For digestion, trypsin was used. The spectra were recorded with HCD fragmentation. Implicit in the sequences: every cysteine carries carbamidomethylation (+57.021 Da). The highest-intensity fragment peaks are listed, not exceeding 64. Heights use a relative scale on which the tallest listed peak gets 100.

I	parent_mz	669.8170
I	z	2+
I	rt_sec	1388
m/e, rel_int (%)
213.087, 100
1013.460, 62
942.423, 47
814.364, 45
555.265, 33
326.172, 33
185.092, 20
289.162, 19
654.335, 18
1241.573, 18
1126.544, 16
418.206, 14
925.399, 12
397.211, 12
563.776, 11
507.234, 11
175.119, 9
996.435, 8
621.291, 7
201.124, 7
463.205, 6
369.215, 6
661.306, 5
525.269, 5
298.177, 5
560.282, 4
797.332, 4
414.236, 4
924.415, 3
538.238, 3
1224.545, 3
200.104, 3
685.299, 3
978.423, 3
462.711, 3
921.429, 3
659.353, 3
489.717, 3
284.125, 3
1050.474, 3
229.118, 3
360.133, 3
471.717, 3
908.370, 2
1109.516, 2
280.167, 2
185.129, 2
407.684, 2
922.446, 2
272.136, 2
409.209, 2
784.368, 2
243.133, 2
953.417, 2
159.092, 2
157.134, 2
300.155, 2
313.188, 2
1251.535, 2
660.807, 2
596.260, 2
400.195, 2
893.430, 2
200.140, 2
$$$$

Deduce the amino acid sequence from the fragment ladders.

Neutral precursor mass: 1337.619 Da, from m/z 669.8170 at charge 2+.

With water plus a proton (19.018) as the starting point, the y ladder from the C-terminus reads:
y1 175.119: +156.101 = R
y2 289.162: +114.043 = N
y3 418.206: +129.044 = E
y4 555.265: +137.059 = H
y5 654.335: +99.070 = V
y6 814.364: +160.029 = C(+57.02)
y7 942.423: +128.059 = Q
y8 1013.460: +71.037 = A
y9 1126.544: +113.084 = L/I
y10 1241.573: +115.029 = D
Last y ion to whole peptide (MH+): 97.05 = P

b-ion series, N-terminus onward, starting at 1.007 (a proton):
b2 213.087: +212.080 = a gap that could be D + P
b3 326.172: +113.085 = L/I
b4 397.211: +71.039 = A
b5 525.269: +128.058 = Q
b6 685.299: +160.030 = C(+57.02)
b7 784.368: +99.069 = V
b8 921.429: +137.061 = H
b9 1050.474: +129.045 = E
Step from the last b ion to MH+ less water: 270.14 = a gap that could be N + R

Matched to PDIAQCVHENR, 1337.615 Da calc. The masses do not tell L from I, so that choice is not read from the ladders.

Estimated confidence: 0.99
Fragment annotation: 175.119: y1, 289.162: y2, 418.206: y3, 555.265: y4, 654.335: y5, 814.364: y6, 407.684: y6^2, 942.423: y7, 471.717: y7^2, 1013.460: y8, 507.234: y8^2, 1126.544: y9, 563.776: y9^2, 1241.573: y10, 621.291: y10^2, 213.087: b2, 326.172: b3, 397.211: b4, 525.269: b5, 685.299: b6, 784.368: b7, 921.429: b8, 1050.474: b9, 272.136: y2-17, 400.195: y3-18, 538.238: y4-17, 797.332: y6-17, 924.415: y7-18, 925.399: y7-17, 462.711: y7-18^2, 463.205: y7-17^2, 996.435: y8-17, 1109.516: y9-17, 1224.545: y10-17, 185.092: a2, 298.177: a3, 369.215: a4, 893.430: a8, 660.807: precursor-18^2, 661.306: precursor-17^2, 157.134: internal IA-28, 185.129: internal IA, 200.104: internal AQ, 201.124: internal DI-28, 229.118: internal DI, 300.155: internal DIA, 313.188: internal IAQ, 360.133: internal AQC